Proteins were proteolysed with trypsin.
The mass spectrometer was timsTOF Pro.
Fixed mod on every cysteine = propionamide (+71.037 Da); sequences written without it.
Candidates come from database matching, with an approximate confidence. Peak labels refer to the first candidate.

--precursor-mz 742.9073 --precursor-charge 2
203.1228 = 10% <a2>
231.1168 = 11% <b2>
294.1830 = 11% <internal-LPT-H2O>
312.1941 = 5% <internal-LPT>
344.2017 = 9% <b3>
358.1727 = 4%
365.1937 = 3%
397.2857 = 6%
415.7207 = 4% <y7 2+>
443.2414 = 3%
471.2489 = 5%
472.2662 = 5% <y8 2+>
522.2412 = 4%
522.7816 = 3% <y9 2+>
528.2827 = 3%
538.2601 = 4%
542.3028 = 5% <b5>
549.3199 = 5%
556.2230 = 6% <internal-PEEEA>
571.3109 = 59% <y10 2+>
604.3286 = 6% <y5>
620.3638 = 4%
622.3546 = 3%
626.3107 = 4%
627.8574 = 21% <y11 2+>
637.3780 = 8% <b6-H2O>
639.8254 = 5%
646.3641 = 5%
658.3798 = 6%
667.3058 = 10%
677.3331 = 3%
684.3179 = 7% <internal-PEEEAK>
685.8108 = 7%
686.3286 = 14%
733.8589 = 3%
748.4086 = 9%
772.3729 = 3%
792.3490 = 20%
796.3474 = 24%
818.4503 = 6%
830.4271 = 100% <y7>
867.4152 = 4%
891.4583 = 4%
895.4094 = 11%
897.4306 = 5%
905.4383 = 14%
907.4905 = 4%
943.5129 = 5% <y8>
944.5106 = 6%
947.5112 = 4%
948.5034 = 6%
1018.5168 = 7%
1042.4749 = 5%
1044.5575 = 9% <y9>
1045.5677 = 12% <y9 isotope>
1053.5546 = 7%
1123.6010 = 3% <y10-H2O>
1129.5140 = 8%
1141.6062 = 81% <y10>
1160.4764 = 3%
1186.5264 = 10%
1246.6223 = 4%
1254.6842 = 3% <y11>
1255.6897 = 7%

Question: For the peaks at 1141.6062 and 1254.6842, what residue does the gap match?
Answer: Measured gap 113.0780 versus residue mass 113.0841: a match to leucine or isoleucine (L/I).

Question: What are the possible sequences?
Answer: MVLPTIPEEEAKK
How sure: 0.99

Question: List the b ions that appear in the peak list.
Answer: b2, b3 and b5.